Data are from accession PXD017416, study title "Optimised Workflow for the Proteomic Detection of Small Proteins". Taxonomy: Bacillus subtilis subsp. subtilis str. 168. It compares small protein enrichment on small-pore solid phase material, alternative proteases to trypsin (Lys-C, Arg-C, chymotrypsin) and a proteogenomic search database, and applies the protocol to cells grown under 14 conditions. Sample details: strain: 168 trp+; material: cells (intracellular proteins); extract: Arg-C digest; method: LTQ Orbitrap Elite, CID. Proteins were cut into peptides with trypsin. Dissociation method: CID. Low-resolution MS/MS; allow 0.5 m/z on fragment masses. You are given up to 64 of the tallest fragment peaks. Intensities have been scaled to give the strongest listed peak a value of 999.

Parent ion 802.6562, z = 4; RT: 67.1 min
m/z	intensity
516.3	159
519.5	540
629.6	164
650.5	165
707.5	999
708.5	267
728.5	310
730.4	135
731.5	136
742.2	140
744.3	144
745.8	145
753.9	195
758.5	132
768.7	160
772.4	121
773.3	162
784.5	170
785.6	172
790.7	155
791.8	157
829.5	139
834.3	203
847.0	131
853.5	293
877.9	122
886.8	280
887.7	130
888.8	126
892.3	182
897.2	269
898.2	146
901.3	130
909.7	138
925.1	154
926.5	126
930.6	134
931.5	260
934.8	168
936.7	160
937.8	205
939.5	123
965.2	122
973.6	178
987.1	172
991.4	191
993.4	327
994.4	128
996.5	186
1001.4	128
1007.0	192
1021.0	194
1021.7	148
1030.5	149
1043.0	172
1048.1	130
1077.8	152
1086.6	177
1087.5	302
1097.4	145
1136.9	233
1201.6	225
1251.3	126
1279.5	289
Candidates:
#1 GMDIVIVTTANTDEEAR[+0.9840]ELLTQVGMPFQK, very low, 30%
#2 GMDIVIVTTANTDEEARELLTQVGMPFQK picked at isotope +1, very low, 25%
#3 GMDIVIVTTANTDEEARELLTQ[+0.9840]VGMPFQK, very low, 25%
#4 GMDIVIVTTAN[+0.9840]TDEEARELLTQVGMPFQK, very low, 10%
Taxon: Bacillus subtilis; Neutral mass: 3206.596 Da
Fragment ions under the best match: y6 = 707.5 | y4 = 519.5 | b7 = 728.5 | b20++ = 1087.5 | y6 iso1 = 708.5 | y8 = 934.8 | y5 = 650.5 | b6 = 629.6 | b5 = 516.3 | b8 = 829.5 | b17++ = 909.7 | b9 = 930.6 | b23++ = 1251.3